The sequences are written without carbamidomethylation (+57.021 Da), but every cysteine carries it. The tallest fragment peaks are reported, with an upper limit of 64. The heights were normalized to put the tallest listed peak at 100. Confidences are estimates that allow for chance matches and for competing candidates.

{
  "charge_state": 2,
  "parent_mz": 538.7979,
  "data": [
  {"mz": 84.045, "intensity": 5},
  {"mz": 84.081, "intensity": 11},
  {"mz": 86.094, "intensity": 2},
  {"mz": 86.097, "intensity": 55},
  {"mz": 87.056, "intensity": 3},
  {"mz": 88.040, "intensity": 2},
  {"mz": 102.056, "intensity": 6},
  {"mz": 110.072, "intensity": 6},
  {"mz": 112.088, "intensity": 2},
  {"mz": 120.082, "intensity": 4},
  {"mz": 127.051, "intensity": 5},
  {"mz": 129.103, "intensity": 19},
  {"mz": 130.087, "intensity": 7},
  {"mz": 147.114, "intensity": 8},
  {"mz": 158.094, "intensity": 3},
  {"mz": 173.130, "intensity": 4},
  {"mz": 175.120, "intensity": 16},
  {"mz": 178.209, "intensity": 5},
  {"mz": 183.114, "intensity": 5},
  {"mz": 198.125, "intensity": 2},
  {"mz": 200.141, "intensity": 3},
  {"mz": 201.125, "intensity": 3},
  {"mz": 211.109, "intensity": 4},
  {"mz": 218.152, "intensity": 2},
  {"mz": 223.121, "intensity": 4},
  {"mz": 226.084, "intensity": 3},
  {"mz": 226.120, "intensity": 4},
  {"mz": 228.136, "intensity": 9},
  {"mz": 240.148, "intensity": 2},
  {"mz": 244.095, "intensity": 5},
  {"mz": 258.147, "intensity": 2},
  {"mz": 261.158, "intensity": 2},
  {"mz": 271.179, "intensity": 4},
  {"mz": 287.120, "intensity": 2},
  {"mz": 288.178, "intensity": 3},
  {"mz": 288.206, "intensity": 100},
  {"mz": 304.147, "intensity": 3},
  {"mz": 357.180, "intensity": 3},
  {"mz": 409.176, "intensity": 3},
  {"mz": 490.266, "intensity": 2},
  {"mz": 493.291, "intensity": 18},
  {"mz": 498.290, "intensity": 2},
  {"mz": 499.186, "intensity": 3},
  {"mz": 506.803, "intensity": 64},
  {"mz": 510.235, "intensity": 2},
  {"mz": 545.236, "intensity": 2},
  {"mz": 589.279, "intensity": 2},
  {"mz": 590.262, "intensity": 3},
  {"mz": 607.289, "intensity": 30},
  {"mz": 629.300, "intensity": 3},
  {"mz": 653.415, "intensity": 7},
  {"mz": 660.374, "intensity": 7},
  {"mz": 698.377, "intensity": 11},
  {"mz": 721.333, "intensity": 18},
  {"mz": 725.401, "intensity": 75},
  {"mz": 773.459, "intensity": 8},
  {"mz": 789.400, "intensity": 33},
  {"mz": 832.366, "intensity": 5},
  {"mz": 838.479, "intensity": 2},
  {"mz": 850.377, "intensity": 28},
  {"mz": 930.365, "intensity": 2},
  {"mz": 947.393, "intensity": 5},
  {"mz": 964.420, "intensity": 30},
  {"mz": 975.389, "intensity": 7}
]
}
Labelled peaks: no ion series assigned
Peptide call: not identified

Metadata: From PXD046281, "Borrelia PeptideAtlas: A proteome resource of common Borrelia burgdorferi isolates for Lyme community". Sample from Borreliella burgdorferi. Conditions of this sample: run type: fraction series; strain: B31-5A4; extract: total proteome, high pH reversed-phase fractionation; fraction: fraction 8.